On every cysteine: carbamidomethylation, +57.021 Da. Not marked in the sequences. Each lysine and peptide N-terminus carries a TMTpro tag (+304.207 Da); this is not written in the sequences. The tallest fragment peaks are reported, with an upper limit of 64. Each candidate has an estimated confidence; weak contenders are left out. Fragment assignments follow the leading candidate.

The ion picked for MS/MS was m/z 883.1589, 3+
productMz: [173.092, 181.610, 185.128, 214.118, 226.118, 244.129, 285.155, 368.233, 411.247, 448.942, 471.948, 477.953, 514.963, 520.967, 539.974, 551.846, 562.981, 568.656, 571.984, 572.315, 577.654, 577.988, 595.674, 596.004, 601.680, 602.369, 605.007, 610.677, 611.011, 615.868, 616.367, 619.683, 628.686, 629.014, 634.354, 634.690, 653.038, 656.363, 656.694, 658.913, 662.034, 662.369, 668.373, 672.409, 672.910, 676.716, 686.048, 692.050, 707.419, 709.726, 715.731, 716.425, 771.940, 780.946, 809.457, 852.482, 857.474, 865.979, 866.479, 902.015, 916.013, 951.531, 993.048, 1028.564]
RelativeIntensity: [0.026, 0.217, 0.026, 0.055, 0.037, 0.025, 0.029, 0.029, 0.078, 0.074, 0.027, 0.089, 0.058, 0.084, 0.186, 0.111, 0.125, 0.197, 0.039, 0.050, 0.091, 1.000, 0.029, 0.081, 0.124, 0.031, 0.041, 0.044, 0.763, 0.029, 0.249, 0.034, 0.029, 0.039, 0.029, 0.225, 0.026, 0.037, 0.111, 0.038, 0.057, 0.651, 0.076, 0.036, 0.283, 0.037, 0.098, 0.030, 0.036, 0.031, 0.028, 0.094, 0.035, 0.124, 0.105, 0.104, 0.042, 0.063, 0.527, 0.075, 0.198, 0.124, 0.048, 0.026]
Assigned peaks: b4^2 551.846 | b5^2 616.367 | b6^2 672.910 | b7^2 716.425 | b8^2 780.946 | b9^2 809.457 | b10^2 866.479 | b11^2 916.013 | b12^2 951.531 | b7-18^2 707.419 | b8-18^2 771.940 | b10-18^2 857.474 | b13-18^2 993.048 | b14-18^2 1028.564 | internal-AAA 214.118 | internal-ATA-18 226.118 | internal-ATA 244.129 | internal-NVA 285.155
Suggested sequence: KVEHEISEGNVATAAAAALAS
Match confidence: probable, 90%
Other possibilities: none in contention
Elemental formula: C102[13C]14H193N27[15N]4O38; Monoisotopic mass: 2646.4474 Da; Error: +2.8 ppm; Cleavages seen: 9 of 20; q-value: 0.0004; Protein's organism: Homo sapiens; Observed mass: 2646.455 Da; Cleavage: one end was not made by the enzyme

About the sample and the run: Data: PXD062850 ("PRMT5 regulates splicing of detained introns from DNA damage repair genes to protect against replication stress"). The sample was obtained from Homo sapiens. The digest was prepared with trypsin. Acquisition: HCD on Orbitrap Eclipse.